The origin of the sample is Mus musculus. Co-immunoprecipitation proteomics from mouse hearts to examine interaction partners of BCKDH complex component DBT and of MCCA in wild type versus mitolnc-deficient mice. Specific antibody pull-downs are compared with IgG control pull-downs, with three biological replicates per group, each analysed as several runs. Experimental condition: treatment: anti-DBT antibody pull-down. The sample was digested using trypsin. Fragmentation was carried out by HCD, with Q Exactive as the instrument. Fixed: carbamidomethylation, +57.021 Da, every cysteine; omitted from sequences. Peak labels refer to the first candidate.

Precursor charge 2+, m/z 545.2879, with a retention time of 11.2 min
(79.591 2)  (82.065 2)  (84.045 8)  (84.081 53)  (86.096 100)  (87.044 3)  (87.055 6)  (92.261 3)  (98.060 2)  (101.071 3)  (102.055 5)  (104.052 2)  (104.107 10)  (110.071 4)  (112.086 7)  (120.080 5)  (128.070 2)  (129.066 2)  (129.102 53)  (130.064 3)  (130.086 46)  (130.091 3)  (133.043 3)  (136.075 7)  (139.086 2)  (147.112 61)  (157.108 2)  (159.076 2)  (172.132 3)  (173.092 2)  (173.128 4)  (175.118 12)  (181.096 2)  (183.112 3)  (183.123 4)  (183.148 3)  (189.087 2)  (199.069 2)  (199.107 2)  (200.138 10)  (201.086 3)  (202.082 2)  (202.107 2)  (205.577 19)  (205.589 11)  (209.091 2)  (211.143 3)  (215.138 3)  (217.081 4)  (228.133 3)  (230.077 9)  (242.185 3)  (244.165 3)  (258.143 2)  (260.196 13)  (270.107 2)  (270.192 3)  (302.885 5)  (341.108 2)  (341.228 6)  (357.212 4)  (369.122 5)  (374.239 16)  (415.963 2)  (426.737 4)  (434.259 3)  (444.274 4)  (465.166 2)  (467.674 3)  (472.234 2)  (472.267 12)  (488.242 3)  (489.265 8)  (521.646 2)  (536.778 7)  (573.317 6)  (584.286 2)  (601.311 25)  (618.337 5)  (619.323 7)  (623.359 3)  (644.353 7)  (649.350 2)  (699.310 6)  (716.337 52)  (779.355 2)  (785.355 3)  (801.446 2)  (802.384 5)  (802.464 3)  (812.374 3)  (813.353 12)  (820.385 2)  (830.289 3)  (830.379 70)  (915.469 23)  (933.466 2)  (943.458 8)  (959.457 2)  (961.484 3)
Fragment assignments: y1 at 147.11, y2 at 260.20, y3 at 374.24, y4 at 489.27, y7 at 820.39, y8 at 933.47, b2 at 270.19, b5 at 601.31, b6 at 716.34, b7 at 830.38, b8 at 943.46, b8^2+ at 472.23, y1-H2O at 129.10, y1-NH3 at 130.09, y2-H2O at 242.19, y3-NH3 at 357.21, b5-NH3 at 584.29, b6-NH3 at 699.31, b7-H2O at 812.37, b7-NH3 at 813.35, a5 at 573.32, a7 at 802.38, a8 at 915.47, precursor-NH3^2+ at 536.78, internal-EA-CO at 173.09, internal-NL-CO at 200.14, internal-EA at 201.09, internal-DN-CO at 202.08, internal-NL at 228.13, internal-DN at 230.08, imm. E-H2O at 84.05, imm. K-NH3 at 84.08, imm. L/I at 86.10, imm. N at 87.06, imm. E at 102.06, imm. M at 104.05, imm. R-NH3 at 112.09
Suggested sequence: RIEAMDNLK
Match probability: 75%